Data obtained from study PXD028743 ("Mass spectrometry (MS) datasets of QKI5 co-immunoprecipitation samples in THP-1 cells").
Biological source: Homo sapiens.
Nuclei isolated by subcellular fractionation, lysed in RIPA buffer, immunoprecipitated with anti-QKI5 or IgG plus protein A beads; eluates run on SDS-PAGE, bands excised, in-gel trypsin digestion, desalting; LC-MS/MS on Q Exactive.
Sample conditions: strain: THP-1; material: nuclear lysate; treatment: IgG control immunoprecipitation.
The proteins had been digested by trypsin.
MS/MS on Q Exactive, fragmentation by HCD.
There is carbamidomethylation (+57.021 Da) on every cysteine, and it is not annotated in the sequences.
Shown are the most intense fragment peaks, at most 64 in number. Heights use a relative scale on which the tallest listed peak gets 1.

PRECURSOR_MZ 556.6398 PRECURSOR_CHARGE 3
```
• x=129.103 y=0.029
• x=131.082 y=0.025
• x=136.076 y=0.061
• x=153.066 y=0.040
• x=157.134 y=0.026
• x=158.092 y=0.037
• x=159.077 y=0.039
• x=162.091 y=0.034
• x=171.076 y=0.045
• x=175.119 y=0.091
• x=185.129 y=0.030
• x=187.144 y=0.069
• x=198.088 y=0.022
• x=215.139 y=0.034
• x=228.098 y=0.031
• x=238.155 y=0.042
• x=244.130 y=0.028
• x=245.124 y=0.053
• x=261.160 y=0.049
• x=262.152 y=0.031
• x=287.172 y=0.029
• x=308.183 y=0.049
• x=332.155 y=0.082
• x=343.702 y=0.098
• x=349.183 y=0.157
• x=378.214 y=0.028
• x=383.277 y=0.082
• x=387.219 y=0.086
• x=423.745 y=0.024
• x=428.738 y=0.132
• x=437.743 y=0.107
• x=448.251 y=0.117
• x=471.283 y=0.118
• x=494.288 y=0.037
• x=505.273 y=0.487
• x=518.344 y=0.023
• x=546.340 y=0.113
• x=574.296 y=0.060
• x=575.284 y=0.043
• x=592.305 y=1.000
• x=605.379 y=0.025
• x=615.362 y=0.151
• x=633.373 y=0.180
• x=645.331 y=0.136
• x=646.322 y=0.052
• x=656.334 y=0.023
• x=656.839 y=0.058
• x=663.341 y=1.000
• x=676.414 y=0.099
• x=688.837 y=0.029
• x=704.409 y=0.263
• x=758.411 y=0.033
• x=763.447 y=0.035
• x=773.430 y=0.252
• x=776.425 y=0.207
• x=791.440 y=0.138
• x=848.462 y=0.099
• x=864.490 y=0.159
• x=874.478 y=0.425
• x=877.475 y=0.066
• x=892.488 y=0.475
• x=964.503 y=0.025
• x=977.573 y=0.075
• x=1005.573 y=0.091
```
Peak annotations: a1 at 129.103; int. SA-CO at 131.082; Imm-Y at 136.076; int. LA-CO at 157.134; y1-NH3 at 158.092; int. SA at 159.077; y1 at 175.119; int. LA at 185.129; int. TL-CO at 187.144; int. TL at 215.139; int. SGV at 244.130; y2-NH3 at 245.124; y2 at 262.152; y3-NH3 at 332.155; y3 at 349.183; y4 at 448.251; y5 at 505.273; y6-H2O at 574.296; y6-NH3 at 575.284; y6 at 592.305; y7-H2O at 645.331; y7 at 663.341; y8-H2O at 758.411; y8 at 776.425; y9 at 877.475; y10 at 964.503
Suggested sequence: (carb)-LLIYSASTLASGVSSR
ID confidence: highly likely, 85%
Mods: carbamylation on the N-terminus; Matched intensity: 51%